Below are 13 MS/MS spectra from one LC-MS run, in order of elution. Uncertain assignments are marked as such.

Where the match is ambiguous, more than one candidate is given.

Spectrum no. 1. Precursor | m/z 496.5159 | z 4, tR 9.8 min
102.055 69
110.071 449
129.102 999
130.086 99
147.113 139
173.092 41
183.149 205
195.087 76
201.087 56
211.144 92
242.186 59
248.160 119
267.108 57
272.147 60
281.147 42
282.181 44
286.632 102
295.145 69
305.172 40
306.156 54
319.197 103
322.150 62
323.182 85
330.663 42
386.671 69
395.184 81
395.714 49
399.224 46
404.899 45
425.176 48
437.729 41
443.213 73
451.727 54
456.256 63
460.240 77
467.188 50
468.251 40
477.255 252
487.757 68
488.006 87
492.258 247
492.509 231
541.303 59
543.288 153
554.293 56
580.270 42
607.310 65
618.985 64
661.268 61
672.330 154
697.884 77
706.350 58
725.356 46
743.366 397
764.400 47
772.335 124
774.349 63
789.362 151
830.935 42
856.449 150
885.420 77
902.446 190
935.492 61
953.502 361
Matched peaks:
* 147.11 = y1 +K
* 248.16 = y2 +T
* 319.20 = y3 +A
* 456.26 = y4 +H
* 543.29 = y5 +S
* 272.15 = y5^2+
* 672.33 = y6 +Q[Deamidated]
* 743.37 = y7 +A
* 856.45 = y8 +L
* 953.50 = y9 +P
* 477.26 = y9^2+
* 541.30 = y10^2+ +K
* 697.88 = y13^2+ +AEI
* 830.94 = y15^2+ +HE
* 554.29 = y15^3+
* 618.99 = y17^3+ +GH
* 323.18 = b3 +KGH
* 460.24 = b4 +H
* 295.15 = b5^2+ +E
* 330.66 = b6^2+ +A
* 789.36 = b7 +E
* 395.18 = b7^2+
* 902.45 = b8 +I
* 451.73 = b8^2+
* 764.40 = b14^2+
* 129.10 = y1-18
* 130.09 = y1-17
* 725.36 = y7-18
* 935.49 = y9-18
* 468.25 = y9-18^2+
* 305.17 = b3-18
* 306.16 = b3-17
* 443.21 = b4-17
* 286.63 = b5-17^2+
* 322.15 = b6-17^2+
* 772.34 = b7-17
* 386.67 = b7-17^2+
* 885.42 = b8-17
* 492.26 = parent-17^4+
* 173.09 = int AT
* 183.15 = int PL-28
* 195.09 = int GH
* 201.09 = int EA
* 211.14 = int PL
* 242.19 = int IK
* 267.11 = int HE
* 282.18 = int PLA
* 425.18 = int AQ[Deamidated]SH
* 467.19 = int HEAE
* 102.06 = imm(E)
* 110.07 = imm(H)
* 492.51 = parent-17^4+ M+1
Leading candidate: KGHHEAEIKPLAQ[Deamidated]SHATK, 0.50; alternatively KGHHEAELKPLAQ[Deamidated]SHATK, 0.50
I/L variants: identical fragment masses.

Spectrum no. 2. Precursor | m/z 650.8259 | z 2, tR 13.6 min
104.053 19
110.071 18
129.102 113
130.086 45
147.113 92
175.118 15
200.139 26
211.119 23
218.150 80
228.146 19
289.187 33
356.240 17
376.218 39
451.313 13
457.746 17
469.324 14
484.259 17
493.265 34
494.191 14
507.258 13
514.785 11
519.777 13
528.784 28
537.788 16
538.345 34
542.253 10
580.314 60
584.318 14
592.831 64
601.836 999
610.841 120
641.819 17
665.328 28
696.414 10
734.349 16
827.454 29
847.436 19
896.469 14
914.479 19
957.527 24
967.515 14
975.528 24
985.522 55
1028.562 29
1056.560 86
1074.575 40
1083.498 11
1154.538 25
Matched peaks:
* 147.11 = y1 +K
* 218.15 = y2 +A
* 289.19 = y3 +A
* 376.22 = y4 +S
* 507.26 = y5 +M
* 665.33 = y7 +SA
* 228.15 = b2 +AR
* 356.24 = b3 +K
* 469.32 = b4 +L
* 1083.50 = b10
* 542.25 = b10^2+
* 1154.54 = b11 +A
* 129.10 = y1-18
* 130.09 = y1-17
* 200.14 = y2-18
* 734.35 = y8-98
* 847.44 = y9-98
* 975.53 = y10-98
* 211.12 = b2-17
* 451.31 = b4-18
* 538.35 = b5-98
* 696.41 = b7-98
* 827.45 = b8-98
* 914.48 = b9-98
* 457.75 = b9-98^2+
* 985.52 = b10-98
* 493.27 = b10-98^2+
* 1056.56 = b11-98
* 528.78 = b11-98^2+
* 601.84 = parent-98^2+
* 641.82 = parent-18^2+
* 104.05 = imm(M)
Leading candidate: ARKLS[Phospho]SAMSAAK, 0.95
Calculated monoisotopic mass: 1299.6370 Da | Intensity explained: 81%

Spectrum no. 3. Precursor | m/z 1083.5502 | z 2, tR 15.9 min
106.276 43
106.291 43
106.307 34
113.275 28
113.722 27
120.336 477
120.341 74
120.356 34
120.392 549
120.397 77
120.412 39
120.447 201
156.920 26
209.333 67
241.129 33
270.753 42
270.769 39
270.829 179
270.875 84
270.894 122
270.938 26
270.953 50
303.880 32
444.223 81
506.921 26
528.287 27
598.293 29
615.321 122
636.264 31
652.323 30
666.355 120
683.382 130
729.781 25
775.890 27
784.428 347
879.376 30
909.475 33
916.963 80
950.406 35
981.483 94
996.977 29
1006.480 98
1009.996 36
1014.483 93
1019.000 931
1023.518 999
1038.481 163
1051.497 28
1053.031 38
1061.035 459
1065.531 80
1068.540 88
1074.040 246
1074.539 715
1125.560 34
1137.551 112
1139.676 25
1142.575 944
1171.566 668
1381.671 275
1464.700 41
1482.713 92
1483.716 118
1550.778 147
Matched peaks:
* 683.38 = y6
* 784.43 = y7 +T
* 1142.58 = y11
* 1550.78 = y15
* 775.89 = y15^2+
* 528.29 = b5
* 615.32 = b6 +S
* 1023.52 = b10
* 1381.67 = b14
* 1482.71 = b15 +T
* 916.96 = b18^2+ +PPR
* 981.48 = b19^2+ +E
* 1010.00 = b20^2+ +G
* 666.36 = y6-17
* 1125.56 = y11-17
* 241.13 = b2-17
* 598.29 = b6-17
* 1464.70 = b15-18
* 1074.04 = parent-18^2+
* 1074.54 = parent-17^2+
* 1483.72 = b15 M+1
Leading candidate: TRAAQSPPVDSAAETPPREGK selected as M+1, 0.90
Calculated monoisotopic mass: 2164.0873 Da | Intensity explained: 46%

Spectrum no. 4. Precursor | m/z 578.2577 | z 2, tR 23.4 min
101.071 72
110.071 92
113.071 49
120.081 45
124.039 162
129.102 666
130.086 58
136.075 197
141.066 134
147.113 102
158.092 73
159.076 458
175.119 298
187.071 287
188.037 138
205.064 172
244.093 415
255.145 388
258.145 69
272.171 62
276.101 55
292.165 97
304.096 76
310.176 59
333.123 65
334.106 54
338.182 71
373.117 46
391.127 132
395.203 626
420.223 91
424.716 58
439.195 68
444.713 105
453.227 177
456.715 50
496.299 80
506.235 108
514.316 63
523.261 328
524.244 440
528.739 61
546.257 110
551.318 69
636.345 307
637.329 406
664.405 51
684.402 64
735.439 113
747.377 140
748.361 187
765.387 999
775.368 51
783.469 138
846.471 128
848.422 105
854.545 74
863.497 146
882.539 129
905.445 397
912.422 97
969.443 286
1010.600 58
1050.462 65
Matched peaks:
* 175.12 = y1 +R
* 338.18 = y2 +Y
* 395.20 = y3 +G
* 524.24 = y4 +Q[Deamidated]
* 637.33 = y5 +L
* 765.39 = y6 +Q
* 912.42 = y7 +M[Oxidation]
* 456.72 = y7^2+
* 969.44 = y8 +G
* 187.07 = b2 +DA
* 244.09 = b3 +G
* 391.13 = b4 +M[Oxidation]
* 158.09 = y1-17
* 506.24 = y4-18
* 748.36 = y6-17
* 848.42 = y7-64
* 424.72 = y7-64^2+
* 905.45 = y8-64
* 373.12 = b4-18
* 159.08 = a2
* 546.26 = parent-64^2+
* 205.06 = int GM[Oxidation]
* 276.10 = int M[Oxidation]Q
* 333.12 = int GM[Oxidation]Q
* 101.07 = imm(Q)
* 136.08 = imm(Y)
Leading candidate: DAGM[Oxidation]QLQ[Deamidated]GYR, 0.90; alternatively DAGM[Oxidation]Q[Deamidated]LQGYR, 0.05
Positional isomers that this scan does not fully resolve.
Calculated monoisotopic mass: 1154.5026 Da | Intensity explained: 57%

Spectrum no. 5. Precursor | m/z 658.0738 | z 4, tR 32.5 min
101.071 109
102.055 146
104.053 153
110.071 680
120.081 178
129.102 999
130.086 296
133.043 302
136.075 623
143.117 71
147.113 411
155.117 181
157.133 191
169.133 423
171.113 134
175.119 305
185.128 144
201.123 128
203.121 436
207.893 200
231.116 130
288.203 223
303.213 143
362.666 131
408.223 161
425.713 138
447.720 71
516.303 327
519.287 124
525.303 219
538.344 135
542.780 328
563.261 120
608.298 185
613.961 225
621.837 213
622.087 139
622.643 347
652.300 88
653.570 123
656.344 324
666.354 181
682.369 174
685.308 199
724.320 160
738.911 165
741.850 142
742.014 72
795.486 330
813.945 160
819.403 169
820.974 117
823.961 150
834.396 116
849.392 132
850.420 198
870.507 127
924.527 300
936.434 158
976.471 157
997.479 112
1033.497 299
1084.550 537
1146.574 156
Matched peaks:
* 147.11 = y1 +K
* 685.31 = y11^2+
* 741.85 = y12^2+ +L
* 185.13 = b2 +AL
* 976.47 = b8
* 1033.50 = b9 +G
* 1146.57 = b10 +I
* 129.10 = y1-18
* 130.09 = y1-17
* 157.13 = a2
* 653.57 = parent-17^4+
* 102.06 = imm(E)
* 104.05 = imm(M)
* 110.07 = imm(H)
* 136.08 = imm(Y)
Leading candidate: ALIRDYEDGILHENETSHEMKK selected as M+1, 0.90
Calculated monoisotopic mass: 2627.2650 Da | Intensity explained: 33%

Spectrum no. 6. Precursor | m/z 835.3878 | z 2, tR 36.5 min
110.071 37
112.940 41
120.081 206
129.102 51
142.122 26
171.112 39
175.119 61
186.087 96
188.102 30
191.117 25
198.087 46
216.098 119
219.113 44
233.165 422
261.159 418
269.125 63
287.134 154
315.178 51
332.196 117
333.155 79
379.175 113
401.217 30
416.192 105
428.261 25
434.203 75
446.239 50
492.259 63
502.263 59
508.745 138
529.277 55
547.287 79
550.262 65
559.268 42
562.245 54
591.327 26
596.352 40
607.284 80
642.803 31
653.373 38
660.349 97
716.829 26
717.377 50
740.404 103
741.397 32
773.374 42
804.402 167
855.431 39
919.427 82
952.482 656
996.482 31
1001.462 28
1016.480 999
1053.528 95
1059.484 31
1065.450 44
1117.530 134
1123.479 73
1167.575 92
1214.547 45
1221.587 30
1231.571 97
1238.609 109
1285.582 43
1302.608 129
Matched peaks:
* 175.12 = y1 +R
* 379.18 = y3 +GM[Oxidation]
* 492.26 = y4 +L
* 591.33 = y5 +V
* 1123.48 = y10
* 562.25 = y10^2+
* 261.16 = b2 +IF
* 332.20 = b3 +A
* 446.24 = b4 +N
* 547.29 = b5 +T
* 315.18 = y3-64
* 428.26 = y4-64
* 1059.48 = y10-64
* 529.28 = b5-18
* 233.17 = a2
* 269.13 = int ANT-18
* 287.13 = int ANT
* 333.16 = int FAN
* 434.20 = int FANT
* 120.08 = imm(F)
Leading candidate: IFANTP[Oxidation]DSGC[Carbamidomethyl]VLGM[Oxidation]R, 0.70; alternatively anything else, 0.30

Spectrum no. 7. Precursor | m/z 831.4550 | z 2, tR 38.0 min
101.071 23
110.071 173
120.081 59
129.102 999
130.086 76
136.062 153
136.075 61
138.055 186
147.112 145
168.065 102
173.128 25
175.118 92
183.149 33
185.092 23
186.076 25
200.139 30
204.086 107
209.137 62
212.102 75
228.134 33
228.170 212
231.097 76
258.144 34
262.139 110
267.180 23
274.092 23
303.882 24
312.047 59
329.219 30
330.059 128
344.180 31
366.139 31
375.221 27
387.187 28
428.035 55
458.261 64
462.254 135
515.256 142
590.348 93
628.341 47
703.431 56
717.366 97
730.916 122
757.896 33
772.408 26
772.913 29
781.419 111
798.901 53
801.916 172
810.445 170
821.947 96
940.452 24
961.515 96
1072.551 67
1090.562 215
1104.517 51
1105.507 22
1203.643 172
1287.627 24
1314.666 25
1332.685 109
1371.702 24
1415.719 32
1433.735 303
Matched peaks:
* 147.11 = y1 +K
* 262.14 = y2 +D
* 375.22 = y3 +L
* 462.25 = y4 +S
* 590.35 = y5 +K
* 703.43 = y6 +L
* 961.52 = y8 +EE
* 1090.56 = y9 +E
* 1203.64 = y10 +I
* 1332.69 = y11 +E
* 1433.74 = y12 +T
* 717.37 = y12^2+
* 781.42 = y13^2+ +K
* 228.17 = b2 +VK
* 329.22 = b3 +T
* 458.26 = b4 +E
* 757.90 = b13^2+
* 129.10 = y1-18
* 130.09 = y1-17
* 1072.55 = y9-18
* 1314.67 = y11-18
* 1415.72 = y12-18
* 772.41 = y13-18^2+
* 772.91 = y13-17^2+
* 940.45 = b8-18
* 821.95 = parent-18^2+
* 344.18 = int TEI
Leading candidate: VKTEIEEELKSLDK selected as M+1, 0.99
Calculated monoisotopic mass: 1659.8931 Da | Intensity explained: 57%

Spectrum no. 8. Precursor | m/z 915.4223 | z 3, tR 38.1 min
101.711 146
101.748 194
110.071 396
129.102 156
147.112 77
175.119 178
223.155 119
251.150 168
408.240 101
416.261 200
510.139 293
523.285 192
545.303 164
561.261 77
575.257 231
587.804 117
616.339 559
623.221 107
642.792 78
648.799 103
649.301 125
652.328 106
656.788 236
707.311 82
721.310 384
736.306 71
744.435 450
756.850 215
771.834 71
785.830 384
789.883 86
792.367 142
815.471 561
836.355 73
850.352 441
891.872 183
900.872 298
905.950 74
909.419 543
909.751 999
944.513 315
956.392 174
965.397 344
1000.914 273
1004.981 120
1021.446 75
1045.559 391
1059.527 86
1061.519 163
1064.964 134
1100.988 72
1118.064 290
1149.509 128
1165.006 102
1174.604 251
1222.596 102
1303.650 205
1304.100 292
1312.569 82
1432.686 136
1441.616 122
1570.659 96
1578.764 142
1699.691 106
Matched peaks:
* 175.12 = y1 +R
* 416.26 = y3 +LQ
* 545.30 = y4 +E
* 616.34 = y5 +A
* 744.44 = y6 +K
* 815.47 = y7 +A
* 408.24 = y7^2+
* 944.51 = y8 +E
* 1045.56 = y9 +T
* 523.29 = y9^2+
* 1174.60 = y10 +E
* 587.80 = y10^2+
* 1303.65 = y11 +E
* 652.33 = y11^2+
* 1432.69 = y12 +E
* 1004.98 = y16^2+
* 1061.52 = y17^2+ +L
* 1118.06 = y18^2+ +L
* 1304.10 = y21^2+ +D[Dehydrated]C[Carbamidomethyl]D
* 510.14 = b4
* 623.22 = b5 +L
* 736.31 = b6 +L
* 1021.45 = b8 +RE
* 1149.51 = b9 +Q
* 575.26 = b9^2+
* 1312.57 = b10 +Y
* 656.79 = b10^2+
* 1441.62 = b11 +E
* 721.31 = b11^2+
* 1570.66 = b12 +E
* 785.83 = b12^2+
* 1699.69 = b13 +E
* 850.35 = b13^2+
* 900.87 = b14^2+ +T
* 965.40 = b15^2+ +E
* 1000.91 = b16^2+ +A
* 1064.96 = b17^2+ +K
* 1165.01 = b19^2+ +AE
* 891.87 = b14-18^2+
* 956.39 = b15-18^2+
* 909.42 = parent-18^3+
* 909.75 = parent-17^3+
* 110.07 = imm(H)
Leading candidate: HD[Dehydrated]C[Carbamidomethyl]DLLREQYEEETEAKAELQR, 0.45; alternatively HDC[Carbamidomethyl]D[Dehydrated]LLREQYEEETEAKAELQR, 0.45
Positional isomers that this scan does not fully resolve.

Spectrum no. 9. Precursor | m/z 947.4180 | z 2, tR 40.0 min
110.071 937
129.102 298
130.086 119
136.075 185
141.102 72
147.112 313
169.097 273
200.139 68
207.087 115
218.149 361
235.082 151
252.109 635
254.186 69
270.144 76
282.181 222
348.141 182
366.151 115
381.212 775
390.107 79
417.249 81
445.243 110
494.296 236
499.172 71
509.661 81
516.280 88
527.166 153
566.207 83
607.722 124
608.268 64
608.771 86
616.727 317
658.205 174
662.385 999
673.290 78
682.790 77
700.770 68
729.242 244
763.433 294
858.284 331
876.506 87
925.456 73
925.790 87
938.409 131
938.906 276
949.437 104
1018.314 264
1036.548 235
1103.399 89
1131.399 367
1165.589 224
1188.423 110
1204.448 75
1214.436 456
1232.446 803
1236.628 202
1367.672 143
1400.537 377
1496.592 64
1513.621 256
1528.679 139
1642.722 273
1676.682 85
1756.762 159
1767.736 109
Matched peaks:
* 147.11 = y1 +K
* 218.15 = y2 +A
* 381.21 = y3 +Y
* 494.30 = y4 +I
* 662.39 = y6 +PA
* 763.43 = y7 +T
* 1036.55 = y9 +C[Carbamidomethyl]L
* 1165.59 = y10 +E
* 1236.63 = y11 +A
* 1367.67 = y12 +M
* 1642.72 = y14 +N[Deamidated]C[Carbamidomethyl]
* 1756.76 = y15 +N
* 252.11 = b2 +HN
* 527.17 = b4 +N[Deamidated]C[Carbamidomethyl]
* 658.21 = b5 +M
* 729.24 = b6 +A
* 858.28 = b7 +E
* 1018.31 = b8 +C[Carbamidomethyl]
* 509.66 = b8^2+
* 1131.40 = b9 +L
* 566.21 = b9^2+
* 1232.45 = b10 +T
* 616.73 = b10^2+
* 1400.54 = b12 +PA
* 700.77 = b12^2+
* 1513.62 = b13 +I
* 1676.68 = b14 +Y
* 129.10 = y1-18
* 130.09 = y1-17
* 200.14 = y2-18
* 235.08 = b2-17
* 1214.44 = b10-18
* 607.72 = b10-18^2+
* 1496.59 = b13-17
* 499.17 = a4
* 1103.40 = a9
* 1204.45 = a10
* 938.41 = parent-18^2+
* 938.91 = parent-17^2+
* 141.10 = int PA-28
* 169.10 = int PA
* 270.14 = int TPA
* 282.18 = int PAI
* 390.11 = int NN[Deamidated]C[Carbamidomethyl]
* 445.24 = int PAIY
* 516.28 = int PAIYA
* 110.07 = imm(H)
* 136.08 = imm(Y)
Leading candidate: HNN[Deamidated]C[Carbamidomethyl]MAEC[Carbamidomethyl]LTPAIYAK, 0.95
Calculated monoisotopic mass: 1892.8219 Da | Intensity explained: 89%

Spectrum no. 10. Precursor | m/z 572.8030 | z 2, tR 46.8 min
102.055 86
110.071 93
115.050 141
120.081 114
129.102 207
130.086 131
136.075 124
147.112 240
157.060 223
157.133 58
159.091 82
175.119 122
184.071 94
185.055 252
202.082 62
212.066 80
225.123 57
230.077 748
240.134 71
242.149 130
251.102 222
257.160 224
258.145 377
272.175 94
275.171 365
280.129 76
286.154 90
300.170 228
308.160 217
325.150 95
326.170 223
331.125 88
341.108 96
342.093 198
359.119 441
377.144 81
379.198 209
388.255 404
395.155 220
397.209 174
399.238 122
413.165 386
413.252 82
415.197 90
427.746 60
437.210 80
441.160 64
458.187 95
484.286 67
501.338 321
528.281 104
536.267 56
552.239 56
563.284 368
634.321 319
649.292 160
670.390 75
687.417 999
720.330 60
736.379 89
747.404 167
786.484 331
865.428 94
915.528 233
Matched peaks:
* 147.11 = y1 +K
* 275.17 = y2 +Q
* 388.26 = y3 +I
* 501.34 = y4 +L
* 687.42 = y5 +W
* 786.48 = y6 +V
* 915.53 = y7 +E
* 230.08 = b2 +NN[Deamidated]
* 359.12 = b3 +E
* 458.19 = b4 +V
* 129.10 = y1-18
* 130.09 = y1-17
* 257.16 = y2-18
* 258.15 = y2-17
* 670.39 = y5-17
* 212.07 = b2-18
* 341.11 = b3-18
* 342.09 = b3-17
* 441.16 = b4-17
* 202.08 = a2
* 331.13 = a3
* 242.15 = int IQ
* 272.18 = int WL-28
* 286.15 = int VW
* 300.17 = int WL
* 399.24 = int VWL
* 413.25 = int WLI
* 415.20 = int EVW
* 528.28 = int EVWL
* 102.06 = imm(E)
* 159.09 = imm(W)
Leading candidate: NN[Deamidated]EVWLIQK, 0.70; alternatively N[Deamidated]NEVWLIQK, 0.30
Positional isomers that this scan does not fully resolve.

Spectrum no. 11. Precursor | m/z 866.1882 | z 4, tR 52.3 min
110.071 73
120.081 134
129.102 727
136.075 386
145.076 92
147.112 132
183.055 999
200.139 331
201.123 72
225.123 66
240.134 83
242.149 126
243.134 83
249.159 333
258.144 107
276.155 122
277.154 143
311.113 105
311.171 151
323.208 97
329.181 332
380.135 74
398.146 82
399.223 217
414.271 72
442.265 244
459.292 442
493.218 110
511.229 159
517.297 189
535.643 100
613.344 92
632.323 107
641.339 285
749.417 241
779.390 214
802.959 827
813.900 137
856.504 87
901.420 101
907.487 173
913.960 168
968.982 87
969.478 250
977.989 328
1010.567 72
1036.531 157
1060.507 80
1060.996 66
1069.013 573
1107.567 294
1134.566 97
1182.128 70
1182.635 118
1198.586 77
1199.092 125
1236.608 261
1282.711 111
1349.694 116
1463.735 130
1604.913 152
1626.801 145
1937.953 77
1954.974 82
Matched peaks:
* 147.11 = y1 +K
* 749.42 = y6
* 1282.71 = y11
* 1604.91 = y14 +PPK
* 802.96 = y14^2+
* 535.64 = y14^3+
* 1182.13 = y21^2+
* 277.15 = b2 +YL
* 129.10 = y1-18
* 249.16 = a2
* 323.21 = int PPK
* 110.07 = imm(H)
* 120.08 = imm(F)
* 136.08 = imm(Y)
* 1182.64 = y21^2+ M+1
Leading candidate: YLEDNSDLFSEQDVTVPPKPVSLHPLYQTK selected as M+2, 0.55; alternatively anything else, 0.45

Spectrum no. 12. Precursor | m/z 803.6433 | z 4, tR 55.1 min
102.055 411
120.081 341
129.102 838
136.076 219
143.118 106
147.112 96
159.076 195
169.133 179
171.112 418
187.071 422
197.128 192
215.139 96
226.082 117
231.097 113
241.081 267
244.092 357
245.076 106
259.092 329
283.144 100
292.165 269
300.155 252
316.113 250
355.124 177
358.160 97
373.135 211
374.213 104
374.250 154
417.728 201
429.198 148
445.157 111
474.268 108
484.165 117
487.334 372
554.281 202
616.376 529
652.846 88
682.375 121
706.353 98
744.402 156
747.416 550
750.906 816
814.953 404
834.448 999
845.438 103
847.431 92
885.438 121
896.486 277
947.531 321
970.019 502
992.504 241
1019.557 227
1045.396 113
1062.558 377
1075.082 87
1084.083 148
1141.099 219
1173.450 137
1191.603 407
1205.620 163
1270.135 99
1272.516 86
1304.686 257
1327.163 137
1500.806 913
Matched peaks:
* 147.11 = y1 +K
* 374.25 = y3 +AR
* 487.33 = y4 +L
* 616.38 = y5 +E
* 747.42 = y6 +M
* 374.21 = y6^2+
* 834.45 = y7 +S
* 417.73 = y7^2+
* 947.53 = y8 +L
* 474.27 = y8^2+
* 1062.56 = y9 +D
* 1191.60 = y10 +E
* 1304.69 = y11 +I
* 652.85 = y11^2+
* 1500.81 = y13 +PV
* 750.91 = y13^2+
* 814.95 = y14^2+ +K
* 896.49 = y15^2+ +Y
* 970.02 = y16^2+ +F
* 1019.56 = y17^2+ +V
* 1141.10 = y19^2+ +DQ
* 1205.62 = y20^2+ +E
* 1270.14 = y21^2+ +E
* 1327.16 = y22^2+ +N
* 171.11 = b2 +IG
* 300.16 = b3 +E
* 429.20 = b4 +E
* 1045.40 = b9
* 1173.45 = b10 +Q
* 1272.52 = b11 +V
* 129.10 = y1-18
* 143.12 = a2
* 159.08 = int GE-28
* 169.13 = int PV-28
* 187.07 = int GE
* 197.13 = int PV
* 226.08 = int EN-18
* 231.10 = int EE-28
* 241.08 = int EE-18
* 244.09 = int EN
* 245.08 = int ED
* 259.09 = int EE
* 292.17 = int YK
* 316.11 = int GEE
* 355.12 = int EEN-18
* 358.16 = int IED
* 373.14 = int EEN
* 445.16 = int GEEE
* 554.28 = int PVIED
* 102.06 = imm(E)
* 120.08 = imm(F)
* 136.08 = imm(Y)
Leading candidate: IGEEENEEDQVFYKPVIEDLSMELARK selected as M+1, 0.99
Calculated monoisotopic mass: 3209.5438 Da | Intensity explained: 91%

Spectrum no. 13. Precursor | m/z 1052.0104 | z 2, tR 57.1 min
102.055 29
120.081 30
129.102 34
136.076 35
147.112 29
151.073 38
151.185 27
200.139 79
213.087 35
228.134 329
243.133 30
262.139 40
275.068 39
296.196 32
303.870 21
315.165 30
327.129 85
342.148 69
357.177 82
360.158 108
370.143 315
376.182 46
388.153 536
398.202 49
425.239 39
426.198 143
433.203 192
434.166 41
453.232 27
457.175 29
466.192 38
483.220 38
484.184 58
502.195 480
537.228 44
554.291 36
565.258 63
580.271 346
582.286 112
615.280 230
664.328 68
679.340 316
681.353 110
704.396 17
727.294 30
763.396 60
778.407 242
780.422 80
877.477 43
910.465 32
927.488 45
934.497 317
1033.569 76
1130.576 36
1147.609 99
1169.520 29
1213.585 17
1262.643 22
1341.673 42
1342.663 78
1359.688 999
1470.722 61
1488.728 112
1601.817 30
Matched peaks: no ion series assigned
Leading candidate: not identified

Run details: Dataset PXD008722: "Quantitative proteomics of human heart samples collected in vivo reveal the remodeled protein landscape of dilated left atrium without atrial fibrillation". The sample derives from Homo sapiens. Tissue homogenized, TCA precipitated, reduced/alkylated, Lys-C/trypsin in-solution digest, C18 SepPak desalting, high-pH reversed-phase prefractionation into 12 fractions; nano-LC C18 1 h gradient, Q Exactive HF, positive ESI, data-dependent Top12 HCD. Recorded for this sample: material: right atrium biopsy; clinical group: mitral valve regurgitation; fraction: 11. The proteins underwent trypsin digestion. Fragmentation method: HCD.